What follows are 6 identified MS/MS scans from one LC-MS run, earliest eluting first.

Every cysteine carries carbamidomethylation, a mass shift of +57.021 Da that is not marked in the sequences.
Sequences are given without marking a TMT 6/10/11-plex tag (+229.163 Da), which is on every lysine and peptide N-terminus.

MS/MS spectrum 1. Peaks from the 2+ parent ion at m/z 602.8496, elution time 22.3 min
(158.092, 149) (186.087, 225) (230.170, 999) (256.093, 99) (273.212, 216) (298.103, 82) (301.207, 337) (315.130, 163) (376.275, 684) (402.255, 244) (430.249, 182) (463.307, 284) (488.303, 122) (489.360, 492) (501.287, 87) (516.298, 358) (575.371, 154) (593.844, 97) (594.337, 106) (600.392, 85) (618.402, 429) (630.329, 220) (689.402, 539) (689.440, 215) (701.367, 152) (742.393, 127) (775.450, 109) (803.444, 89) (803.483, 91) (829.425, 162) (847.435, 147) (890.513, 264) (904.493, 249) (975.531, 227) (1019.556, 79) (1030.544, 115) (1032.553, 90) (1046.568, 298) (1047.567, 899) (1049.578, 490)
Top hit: AEAEAQK
Certainty: confident, 99%
PTMs: only the fixed ones | Explained intensity: 39% | Measured neutral mass: 1203.685 Da | Stretches of unproven order: none
Assigned peaks: whole tag 230.170 | a1 273.212 | b1 301.207 | y1 376.275 | a2 402.255 | b2 430.249 | b3 501.287 | y3 575.371 | precursor-H2O^2 593.844 | precursor-NH3^2 594.337 | b4 630.329 | b5 701.367 | y5 775.450 | b6 829.425 | y6 904.493

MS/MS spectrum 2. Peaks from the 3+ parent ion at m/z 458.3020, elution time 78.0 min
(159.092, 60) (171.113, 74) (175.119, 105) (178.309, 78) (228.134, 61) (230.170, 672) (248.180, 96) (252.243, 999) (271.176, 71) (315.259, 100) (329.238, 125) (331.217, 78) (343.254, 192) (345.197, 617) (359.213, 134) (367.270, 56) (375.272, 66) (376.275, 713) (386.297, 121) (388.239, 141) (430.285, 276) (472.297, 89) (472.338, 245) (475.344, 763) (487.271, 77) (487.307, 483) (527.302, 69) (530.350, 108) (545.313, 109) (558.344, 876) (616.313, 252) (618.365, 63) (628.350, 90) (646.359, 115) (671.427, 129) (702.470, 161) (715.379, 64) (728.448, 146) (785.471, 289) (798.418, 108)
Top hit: TGVAIGGIVK
Certainty: confident, 99%
PTMs: only the fixed ones | Explained intensity: 52% | From protein: Unconventional myosin-VIIb (Myo7b, Q99MZ6) | Location: 20-29 | Measured neutral mass: 1371.884 Da | Stretches of unproven order: none
Assigned peaks: internal VA 171.113 | internal GVA 228.134 | whole tag 230.170 | b1 331.217 | y1 376.275 | b2 388.239 | y2 475.344 | b3 487.307 | a4 530.350 | b4 558.344 | b5 671.427 | y5 702.470 | b6 728.448 | b7 785.471

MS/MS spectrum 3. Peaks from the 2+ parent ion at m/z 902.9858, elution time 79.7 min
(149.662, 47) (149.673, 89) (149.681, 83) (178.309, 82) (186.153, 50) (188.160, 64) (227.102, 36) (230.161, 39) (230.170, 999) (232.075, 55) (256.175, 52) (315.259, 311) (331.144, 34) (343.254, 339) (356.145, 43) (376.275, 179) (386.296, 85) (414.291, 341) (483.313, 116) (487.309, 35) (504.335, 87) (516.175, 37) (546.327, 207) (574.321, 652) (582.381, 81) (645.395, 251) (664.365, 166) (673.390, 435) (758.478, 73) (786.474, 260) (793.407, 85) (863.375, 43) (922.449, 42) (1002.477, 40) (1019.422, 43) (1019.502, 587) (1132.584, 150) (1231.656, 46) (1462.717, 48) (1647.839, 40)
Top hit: IACVLPEECQK
Certainty: confident, 99%
PTMs: only the fixed ones | Explained intensity: 87% | From protein: Sodium/glucose cotransporter 1 (Slc5a1, Q8C3K6) | Location: 343-353 | Measured neutral mass: 1803.957 Da | Stretches of unproven order: none
Assigned peaks: internal PE 227.102 | whole tag 230.170 | internal AC 232.075 | a1 315.259 | internal ACV 331.144 | b1 343.254 | internal PEE 356.145 | y1 376.275 | a2 386.296 | b2 414.291 | y2-NH3 487.309 | y2 504.335 | internal PEEC 516.175 | a3 546.327 | b3 574.321 | a4 645.395 | y3 664.365 | b4 673.390 | a5 758.478 | b5 786.474 | y4 793.407 | y5 922.449 | y6-NH3 1002.477 | y6 1019.502 | y7 1132.584 | y8 1231.656 | y10 1462.717

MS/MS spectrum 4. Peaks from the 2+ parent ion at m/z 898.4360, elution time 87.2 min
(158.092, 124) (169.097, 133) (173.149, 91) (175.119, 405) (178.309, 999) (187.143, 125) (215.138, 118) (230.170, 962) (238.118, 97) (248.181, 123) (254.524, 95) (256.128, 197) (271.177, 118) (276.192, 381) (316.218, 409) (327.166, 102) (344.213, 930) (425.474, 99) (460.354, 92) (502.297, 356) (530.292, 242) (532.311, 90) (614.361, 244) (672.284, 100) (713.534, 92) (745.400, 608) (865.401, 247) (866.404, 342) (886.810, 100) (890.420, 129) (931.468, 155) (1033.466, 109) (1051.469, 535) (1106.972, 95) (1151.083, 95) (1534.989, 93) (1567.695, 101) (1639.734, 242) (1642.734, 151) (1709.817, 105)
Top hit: NWYGDADMPASALR
Certainty: fairly confident, 90%
PTMs: only the fixed ones | Explained intensity: 61% | Measured neutral mass: 1794.857 Da | Stretches of unproven order: Y3-D5, A6-D7, P9-L13
Assigned peaks: y1-NH3 158.092 | internal PA 169.097 | y1 175.119 | whole tag 230.170 | internal PAS-H2O 238.118 | internal PAS 256.128 | y2-NH3 271.177 | a1 316.218 | internal PASA 327.166 | b1 344.213 | a2 502.297 | b2 530.292 | y6 614.361 | y7 745.400 | b5 865.401 | y9 931.468 | b7-H2O 1033.466 | b7 1051.469

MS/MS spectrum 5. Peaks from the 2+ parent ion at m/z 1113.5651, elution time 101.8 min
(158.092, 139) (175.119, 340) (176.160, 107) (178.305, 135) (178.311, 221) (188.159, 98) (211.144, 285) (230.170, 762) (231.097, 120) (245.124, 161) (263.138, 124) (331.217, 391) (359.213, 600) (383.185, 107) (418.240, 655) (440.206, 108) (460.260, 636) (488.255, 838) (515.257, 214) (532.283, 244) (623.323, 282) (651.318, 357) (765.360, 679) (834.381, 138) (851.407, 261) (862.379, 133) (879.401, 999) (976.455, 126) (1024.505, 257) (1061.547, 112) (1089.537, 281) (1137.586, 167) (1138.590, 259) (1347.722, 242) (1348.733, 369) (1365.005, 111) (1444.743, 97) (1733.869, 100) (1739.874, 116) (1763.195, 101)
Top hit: EEYNNPLIYVTENGVSR
Certainty: confident, 99%
PTMs: only the fixed ones | Explained intensity: 86% | From protein: Lactase/phlorizin hydrolase (Lct, F8VPT3) | Location: 1742-1758 | Measured neutral mass: 2225.116 Da | Stretches of unproven order: Y9-E12, G14-S16
Assigned peaks: y1-NH3 158.092 | y1 175.119 | internal PL 211.144 | whole tag 230.170 | internal TE 231.097 | y2-NH3 245.124 | internal YV 263.138 | a1 331.217 | b1 359.213 | y4 418.240 | a2 460.260 | b2 488.255 | y5-NH3 515.257 | y5 532.283 | a3 623.323 | b3 651.318 | b4 765.360 | a5 851.407 | b5-NH3 862.379 | b5 879.401 | b6 976.455 | y9 1024.505 | a7 1061.547 | b7 1089.537 | y10 1137.586 | y12 1347.722 | y12 13C 1348.733 | y13-NH3 1444.743

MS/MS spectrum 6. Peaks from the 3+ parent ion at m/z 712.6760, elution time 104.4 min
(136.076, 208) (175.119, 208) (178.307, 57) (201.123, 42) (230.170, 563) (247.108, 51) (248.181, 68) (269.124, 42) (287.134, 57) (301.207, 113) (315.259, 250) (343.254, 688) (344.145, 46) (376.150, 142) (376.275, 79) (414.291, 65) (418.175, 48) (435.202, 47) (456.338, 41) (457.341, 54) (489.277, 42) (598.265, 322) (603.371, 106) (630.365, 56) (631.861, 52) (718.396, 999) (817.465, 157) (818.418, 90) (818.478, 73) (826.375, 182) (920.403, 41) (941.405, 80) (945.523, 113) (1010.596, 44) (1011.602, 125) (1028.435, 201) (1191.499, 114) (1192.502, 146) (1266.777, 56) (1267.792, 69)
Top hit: IPYDVQYSDIDYMER
Certainty: confident, 99%
PTMs: only the fixed ones | Explained intensity: 79% | From protein: Sucrase-isomaltase, intestinal (Mgam, A0A571BF69) | Measured neutral mass: 2135.006 Da | Stretches of unproven order: P2-Y3, I10-D11, M13-E14
Assigned peaks: imm Y 136.076 | y1 175.119 | whole tag 230.170 | y2-NH3 287.134 | a1 315.259 | b1 343.254 | internal DID 344.145 | internal PYD 376.150 | y3-NH3 418.175 | y3 435.202 | y4 598.265 | b3 603.371 | b4 718.396 | b5 817.465 | y6 826.375 | y7 941.405 | b6 945.523 | y8 1028.435 | y9 1191.499 | y9 13C 1192.502

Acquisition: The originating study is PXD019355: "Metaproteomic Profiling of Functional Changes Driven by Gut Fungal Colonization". In terms of species, the sample is from Mus musculus. Sample conditions: material: jejunal tissue. The sample was digested using trypsin. Precursors were fragmented using HCD; instrument: Orbitrap Fusion Lumos.